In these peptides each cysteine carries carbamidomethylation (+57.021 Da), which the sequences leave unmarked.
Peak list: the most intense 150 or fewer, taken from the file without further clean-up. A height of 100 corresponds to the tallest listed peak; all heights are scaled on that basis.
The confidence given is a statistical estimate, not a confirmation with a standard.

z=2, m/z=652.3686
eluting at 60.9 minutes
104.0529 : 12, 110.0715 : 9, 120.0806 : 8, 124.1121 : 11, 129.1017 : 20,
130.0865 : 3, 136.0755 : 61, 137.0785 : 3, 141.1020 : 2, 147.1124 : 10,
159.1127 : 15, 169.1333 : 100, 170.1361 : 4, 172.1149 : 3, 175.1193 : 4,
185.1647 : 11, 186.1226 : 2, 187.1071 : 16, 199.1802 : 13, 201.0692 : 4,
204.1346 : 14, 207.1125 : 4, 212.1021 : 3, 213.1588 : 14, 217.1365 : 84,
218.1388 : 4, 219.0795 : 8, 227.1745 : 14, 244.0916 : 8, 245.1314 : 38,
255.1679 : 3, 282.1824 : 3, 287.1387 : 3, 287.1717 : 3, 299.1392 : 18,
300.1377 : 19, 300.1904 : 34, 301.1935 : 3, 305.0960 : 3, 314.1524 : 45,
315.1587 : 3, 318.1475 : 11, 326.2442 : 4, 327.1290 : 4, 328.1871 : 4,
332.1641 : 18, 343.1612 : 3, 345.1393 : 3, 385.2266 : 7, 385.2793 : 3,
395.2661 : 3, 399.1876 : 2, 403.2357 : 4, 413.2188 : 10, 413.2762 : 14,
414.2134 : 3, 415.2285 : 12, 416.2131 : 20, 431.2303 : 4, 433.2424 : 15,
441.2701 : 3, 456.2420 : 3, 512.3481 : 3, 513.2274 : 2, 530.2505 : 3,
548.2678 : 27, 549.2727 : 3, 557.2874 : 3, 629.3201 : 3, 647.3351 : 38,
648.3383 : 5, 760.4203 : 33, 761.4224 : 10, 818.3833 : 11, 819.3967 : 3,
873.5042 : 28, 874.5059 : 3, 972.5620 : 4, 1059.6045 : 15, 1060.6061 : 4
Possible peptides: unknown

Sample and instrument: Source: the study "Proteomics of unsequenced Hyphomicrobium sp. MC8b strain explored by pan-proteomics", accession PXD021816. Biological source: Hyphomicrobium sp. MC8b. Sample conditions: strain: MC8b; material: cells; medium: mineral minimal medium; time: exponential phase; genome: PRJEB40967. The proteins underwent trypsin digestion. Analysis was carried out on Q Exactive HF.